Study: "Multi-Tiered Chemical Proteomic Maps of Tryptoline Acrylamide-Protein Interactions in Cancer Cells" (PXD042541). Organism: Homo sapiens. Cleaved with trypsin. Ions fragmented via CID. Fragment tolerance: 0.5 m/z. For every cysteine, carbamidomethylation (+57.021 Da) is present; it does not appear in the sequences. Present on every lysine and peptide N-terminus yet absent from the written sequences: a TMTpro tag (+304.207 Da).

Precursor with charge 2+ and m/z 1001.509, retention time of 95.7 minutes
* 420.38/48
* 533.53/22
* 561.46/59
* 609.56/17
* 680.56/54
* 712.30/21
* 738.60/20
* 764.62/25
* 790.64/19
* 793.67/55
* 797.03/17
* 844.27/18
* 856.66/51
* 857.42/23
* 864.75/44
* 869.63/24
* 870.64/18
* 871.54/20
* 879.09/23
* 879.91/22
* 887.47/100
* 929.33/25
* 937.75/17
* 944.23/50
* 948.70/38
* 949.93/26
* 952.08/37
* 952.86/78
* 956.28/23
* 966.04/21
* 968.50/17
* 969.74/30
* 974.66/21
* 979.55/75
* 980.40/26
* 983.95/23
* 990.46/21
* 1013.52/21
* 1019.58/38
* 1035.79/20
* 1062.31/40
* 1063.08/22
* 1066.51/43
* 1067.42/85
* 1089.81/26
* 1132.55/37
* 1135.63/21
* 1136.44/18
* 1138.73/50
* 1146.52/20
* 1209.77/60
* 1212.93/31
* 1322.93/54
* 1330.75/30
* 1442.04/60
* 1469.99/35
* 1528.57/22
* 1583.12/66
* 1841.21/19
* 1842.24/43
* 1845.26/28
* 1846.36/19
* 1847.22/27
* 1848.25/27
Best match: DLFLASCSQDCLIR - 90%
Modifications: only the fixed ones
Chemical formula: C79[13C]7H141N21[15N]2O27S2
Monoisotopic mass: 2000.9984 Da
Intensity explained: 28%
Bonds covered: 6 of 13
Protein match: Elongator complex protein 2 (ELP2, Q6IA86)
Taxon: Homo sapiens
Precursor neutral mass: 2001.003 Da
Order not fixed by the main ion series: S6-D10, C11-R14
Fragment matches: y(4) (561.46) | y(9) (1138.73) | y(10) (1209.77) | y(11) (1322.93) | y(12) (1469.99) | y(13) (1583.12) | b(1) (420.38) | b(2) (533.53) | b(3) (680.56) | b(4) (793.67) | b(5) (864.75) | b(10) (1442.04)